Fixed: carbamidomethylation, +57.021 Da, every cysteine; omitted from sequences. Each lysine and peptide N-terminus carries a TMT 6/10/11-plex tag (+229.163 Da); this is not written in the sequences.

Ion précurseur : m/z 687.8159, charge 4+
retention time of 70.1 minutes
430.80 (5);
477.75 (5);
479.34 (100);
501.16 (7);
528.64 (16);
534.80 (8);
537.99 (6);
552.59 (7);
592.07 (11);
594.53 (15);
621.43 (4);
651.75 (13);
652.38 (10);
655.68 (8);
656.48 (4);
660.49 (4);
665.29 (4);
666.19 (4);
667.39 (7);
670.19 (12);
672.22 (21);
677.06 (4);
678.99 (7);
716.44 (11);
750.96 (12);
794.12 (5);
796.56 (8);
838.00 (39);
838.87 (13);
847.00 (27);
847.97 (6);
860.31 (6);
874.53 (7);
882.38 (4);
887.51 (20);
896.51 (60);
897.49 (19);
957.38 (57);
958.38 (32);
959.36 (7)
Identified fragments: y7 957.38, y7(2+) 479.34, y13(2+) 838.00, b7(2+) 537.99, b8(2+) +I 594.53, b9(2+) +D 651.75, b10(2+) +E 716.44, b11(2+) +C 796.56, b12(2+) +T 847.00, b13(2+) +V 896.51, b13-H2O(2+) 887.51, y7 M+1 958.38
Plausible peptides:
- RGEQCVDIDECTVPPYCHQR (90%)
PTMs: only the fixed ones
Molecular formula: C110[13C]4H179N34[15N]O38S3
Calculated monoisotopic mass: 2747.2417 Da
Error: -2.6 ppm
Protein match: EGF-containing fibulin-like extracellular matrix protein 1 (Efemp1, Q8BPB5)
Protein's organism: Mus musculus
Measured neutral mass: 2747.234 Da

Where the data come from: The sample analysed here came from Mus musculus. Peptides were produced with trypsin as the protease. The spectra come from Orbitrap Fusion Lumos, and fragmentation was by CID. Fragments were measured at unit resolution, so match them within 0.5 m/z.